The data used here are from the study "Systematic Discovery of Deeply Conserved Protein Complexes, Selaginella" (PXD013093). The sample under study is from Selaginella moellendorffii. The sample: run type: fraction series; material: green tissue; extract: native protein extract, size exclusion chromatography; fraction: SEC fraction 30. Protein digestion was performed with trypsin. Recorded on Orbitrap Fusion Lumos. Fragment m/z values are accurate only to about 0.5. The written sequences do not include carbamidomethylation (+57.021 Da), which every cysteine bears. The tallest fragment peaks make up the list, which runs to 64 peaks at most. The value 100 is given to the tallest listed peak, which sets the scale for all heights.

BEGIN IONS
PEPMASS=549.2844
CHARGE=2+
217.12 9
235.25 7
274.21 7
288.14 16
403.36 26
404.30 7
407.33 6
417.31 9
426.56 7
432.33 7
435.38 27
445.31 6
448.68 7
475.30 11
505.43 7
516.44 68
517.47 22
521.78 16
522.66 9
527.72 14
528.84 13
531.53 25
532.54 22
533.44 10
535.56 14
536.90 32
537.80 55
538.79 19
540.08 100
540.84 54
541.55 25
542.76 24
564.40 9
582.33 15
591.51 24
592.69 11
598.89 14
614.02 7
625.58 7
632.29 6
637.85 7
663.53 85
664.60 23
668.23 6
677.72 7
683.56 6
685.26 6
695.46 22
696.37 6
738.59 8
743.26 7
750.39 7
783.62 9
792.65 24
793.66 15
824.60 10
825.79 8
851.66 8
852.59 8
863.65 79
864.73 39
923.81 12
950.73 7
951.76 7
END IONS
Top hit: FSAEFIEVR
Confidence in the match: 0.99
PTMs: none; Chemical formula: C51H76N12O15; Calculated mass: 1096.5553 Da; Bonds covered: 7 of 8; Observed mass: 1096.554 Da; Stretches of unproven order: V8-R9
Interpreted peaks:
- precursor-H2O^2+, 540.08
- y5, 663.53
- y7, 863.65
- y4, 516.44
- y7 iso1, 864.73
- b4, 435.38
- y3, 403.36
- y6, 792.65
- y5 iso1, 664.60
- y4 iso1, 517.47
- b6, 695.46
- b5, 582.33
- y6 iso1, 793.66
- b7, 824.60
- b5-H2O, 564.40
- b4-H2O, 417.31
- y8, 950.73
- b2, 235.25
- y2, 274.21
- y3 iso1, 404.30
- y7^2+, 432.33
- a4, 407.33
- b6 iso1, 696.37